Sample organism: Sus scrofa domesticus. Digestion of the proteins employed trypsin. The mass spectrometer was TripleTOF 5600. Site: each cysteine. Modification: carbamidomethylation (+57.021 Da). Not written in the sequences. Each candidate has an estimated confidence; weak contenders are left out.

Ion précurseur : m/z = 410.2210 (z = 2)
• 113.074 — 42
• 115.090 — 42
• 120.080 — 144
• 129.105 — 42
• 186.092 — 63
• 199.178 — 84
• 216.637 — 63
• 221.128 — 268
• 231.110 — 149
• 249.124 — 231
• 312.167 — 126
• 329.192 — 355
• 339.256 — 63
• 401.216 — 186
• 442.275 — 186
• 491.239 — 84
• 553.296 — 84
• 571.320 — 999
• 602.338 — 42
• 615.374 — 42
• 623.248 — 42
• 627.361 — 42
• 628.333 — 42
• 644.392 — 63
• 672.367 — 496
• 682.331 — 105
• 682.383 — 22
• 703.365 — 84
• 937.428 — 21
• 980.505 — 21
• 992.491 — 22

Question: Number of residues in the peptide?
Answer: A total of 7 residues.

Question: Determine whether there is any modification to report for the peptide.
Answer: Negative.

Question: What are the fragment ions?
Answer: 571.320 -> y5; 672.367 -> y6; 329.192 -> y3; 221.128 -> a2; 249.124 -> b2; 401.216 -> precursor-H2O++; 442.275 -> y4; 231.110 -> b2-H2O; 120.080 -> imm(F); 312.167 -> y3-NH3

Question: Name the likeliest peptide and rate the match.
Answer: FTELPGR (99%)

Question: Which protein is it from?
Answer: NADH dehydrogenase [ubiquinone] 1 alpha subcomplex subunit 10, mitochondrial (A0A8D0N428), residues 367 to 373; it is shared, with other genes numbering 7.

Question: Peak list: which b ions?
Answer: b2.